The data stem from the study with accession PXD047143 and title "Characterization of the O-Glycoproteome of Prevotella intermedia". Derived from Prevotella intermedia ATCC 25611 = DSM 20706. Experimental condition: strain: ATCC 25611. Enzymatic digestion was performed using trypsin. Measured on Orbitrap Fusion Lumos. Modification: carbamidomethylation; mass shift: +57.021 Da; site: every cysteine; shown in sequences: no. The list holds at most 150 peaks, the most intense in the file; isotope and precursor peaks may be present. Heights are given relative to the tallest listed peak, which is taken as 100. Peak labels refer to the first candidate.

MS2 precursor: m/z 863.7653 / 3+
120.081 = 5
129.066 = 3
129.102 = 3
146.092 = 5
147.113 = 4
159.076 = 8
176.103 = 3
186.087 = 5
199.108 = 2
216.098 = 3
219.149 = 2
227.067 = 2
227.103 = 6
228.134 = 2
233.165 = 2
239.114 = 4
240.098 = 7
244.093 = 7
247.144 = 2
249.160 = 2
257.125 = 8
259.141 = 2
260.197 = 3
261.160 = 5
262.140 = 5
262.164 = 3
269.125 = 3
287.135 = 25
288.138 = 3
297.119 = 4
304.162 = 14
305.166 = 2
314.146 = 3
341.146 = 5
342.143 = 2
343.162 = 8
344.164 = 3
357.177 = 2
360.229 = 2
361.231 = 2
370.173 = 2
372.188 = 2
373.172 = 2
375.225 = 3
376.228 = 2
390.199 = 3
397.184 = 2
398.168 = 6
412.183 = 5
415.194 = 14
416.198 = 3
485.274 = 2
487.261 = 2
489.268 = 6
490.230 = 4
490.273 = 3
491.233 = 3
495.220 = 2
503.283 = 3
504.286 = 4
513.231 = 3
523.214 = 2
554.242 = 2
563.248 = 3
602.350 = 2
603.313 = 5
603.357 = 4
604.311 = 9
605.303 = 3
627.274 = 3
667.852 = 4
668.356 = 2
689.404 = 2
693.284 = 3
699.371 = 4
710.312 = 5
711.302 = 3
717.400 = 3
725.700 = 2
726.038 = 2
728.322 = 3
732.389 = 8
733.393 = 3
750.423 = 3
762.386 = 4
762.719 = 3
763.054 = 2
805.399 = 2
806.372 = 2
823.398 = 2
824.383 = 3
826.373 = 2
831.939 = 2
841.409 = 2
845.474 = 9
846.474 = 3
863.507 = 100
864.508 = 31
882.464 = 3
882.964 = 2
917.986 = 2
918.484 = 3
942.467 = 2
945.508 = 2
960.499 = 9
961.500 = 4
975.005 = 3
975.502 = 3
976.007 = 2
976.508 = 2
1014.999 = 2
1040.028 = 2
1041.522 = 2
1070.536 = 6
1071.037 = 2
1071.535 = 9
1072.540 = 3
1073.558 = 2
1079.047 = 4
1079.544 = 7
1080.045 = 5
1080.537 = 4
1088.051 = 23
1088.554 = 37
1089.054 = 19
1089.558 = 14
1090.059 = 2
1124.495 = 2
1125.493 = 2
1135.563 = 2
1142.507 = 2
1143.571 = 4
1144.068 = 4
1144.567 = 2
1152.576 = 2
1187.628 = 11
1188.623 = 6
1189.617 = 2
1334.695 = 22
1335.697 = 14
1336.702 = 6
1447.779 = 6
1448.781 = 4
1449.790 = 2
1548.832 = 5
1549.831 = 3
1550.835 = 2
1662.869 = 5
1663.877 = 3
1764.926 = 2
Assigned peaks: 147.113 y1 +K; 262.140 y2 +D; 390.199 y3 +Q; 489.268 y4 +V; 732.389 y6 +KD; 845.474 y7 +I; 960.499 y8 +D; 1088.554 y9 +Q; 1187.628 y10 +V; 1334.695 y11 +F; 667.852 y11++; 1447.779 y12 +I; 1548.832 y13 +T; 1662.869 y14 +N; 831.939 y14++; 882.464 y15++ +T; 917.986 y16++ +A; 975.005 y17++ +N; 1088.051 y19++ +PE; 159.076 b2 +TG; 287.135 b3 +Q; 415.194 b4 +Q; 826.373 b8; 1142.507 b11 +TNT; 129.102 y1-H2O; 372.188 y3-H2O; 373.172 y3-NH3; 1071.535 y9-NH3; 1079.047 y19-H2O++; 1079.544 y19-NH3++; 1143.571 y20-NH3++; 269.125 b3-H2O; 397.184 b4-H2O; 398.168 b4-NH3; 495.220 b5-NH3; 1124.495 b11-H2O; 259.141 a3; 186.087 GQ internal; 199.108 PE-CO internal; 216.098 TN internal; 219.149 FV-CO internal; 227.103 PE internal; 228.134 VQ internal; 233.165 IF-CO internal; 244.093 EN internal; 247.144 FV internal; 257.125 QQ internal; 261.160 IF internal; 314.146 GQQ internal; 341.146 PEN internal; 343.162 VQD internal; 357.177 QDI internal; 360.229 IFV internal; 412.183 PENA internal; 485.274 QDIK internal; 490.230 FVQD internal; 513.231 PENAT internal; 627.274 PENATN internal; 120.081 Imm-F; 288.138 b3 iso1; 344.164 VQD internal iso1; 416.198 b4 iso1; 490.273 y4 iso1; 668.356 y11++ iso1; 733.393 y6 iso1; 846.474 y7 iso1; 882.964 y15++ iso1; 918.484 y16++ iso1; 961.500 y8 iso1; 975.502 y17++ iso1; 976.007 y17++ iso2; 976.508 y17++ iso3; 1072.540 y9-NH3 iso1; 1080.045 y19-NH3++ iso1; 1089.558 y9 iso1; 1125.493 b11-H2O iso1; 1144.068 y20-NH3++ iso1; 1144.567 y20-NH3++ iso2; 1188.623 y10 iso1; 1189.617 y10 iso2; 1335.697 y11 iso1; 1336.702 y11 iso2; 1448.781 y12 iso1; 1449.790 y12 iso2; 1549.831 y13 iso1; 1550.835 y13 iso2; 1663.877 y14 iso1
Potential peptides:
1) TGQQPENATNTIFVQDIKDVQDK, near certain
Modified residues: none
Chemical formula: C110H177N31O41
Monoisotopic mass: 2588.2718 Da
Precursor error: +0.9 ppm
Explained intensity: 58%
Protein match: Peptidase (D2S45_09500, A0A3R7W091)
Taxon: Prevotella intermedia
Observed mass: 2588.274 Da
Residues whose order the peaks leave open: T1-G2, P5-E6, K18-D19